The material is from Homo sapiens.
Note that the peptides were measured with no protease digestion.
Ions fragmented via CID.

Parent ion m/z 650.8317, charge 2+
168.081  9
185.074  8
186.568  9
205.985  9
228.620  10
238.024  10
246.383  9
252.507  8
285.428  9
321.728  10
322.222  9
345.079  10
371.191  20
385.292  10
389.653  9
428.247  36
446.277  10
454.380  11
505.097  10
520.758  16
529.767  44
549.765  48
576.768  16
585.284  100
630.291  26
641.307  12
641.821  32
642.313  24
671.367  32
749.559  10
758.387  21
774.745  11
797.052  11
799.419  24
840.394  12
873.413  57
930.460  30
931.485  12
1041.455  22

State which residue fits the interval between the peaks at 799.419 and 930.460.
The residue mass of methionine (M) is 131.040, which matches the gap of 131.041.

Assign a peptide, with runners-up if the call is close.
LEQMQKDPQAL
P(correct): 99%

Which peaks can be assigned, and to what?
371.19 (b3), 428.25 (y4), 520.76 (y9-H2O²⁺), 529.77 (y9²⁺), 549.77 (b9²⁺), 576.77 (b10-NH3²⁺), 585.28 (b10²⁺), 630.29 (b5), 641.82 (precursor-H2O²⁺), 642.31 (precursor-NH3²⁺), 671.37 (y6), 758.39 (b6), 799.42 (y7), 873.41 (b7), 930.46 (y8)

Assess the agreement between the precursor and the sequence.
The m/z calculates to 650.8319, so the error is -0.3 ppm.

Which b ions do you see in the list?
b3, b5, b6, b7, b9 and b10.

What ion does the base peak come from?
The ion b10²⁺ gives the peak at m/z 585.284; it corresponds to the first 10 residues (LEQMQKDPQA), charge 2+.

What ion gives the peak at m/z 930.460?
mz=930.460; ion=y8; description=the last 8 residues (MQKDPQAL), charge 1+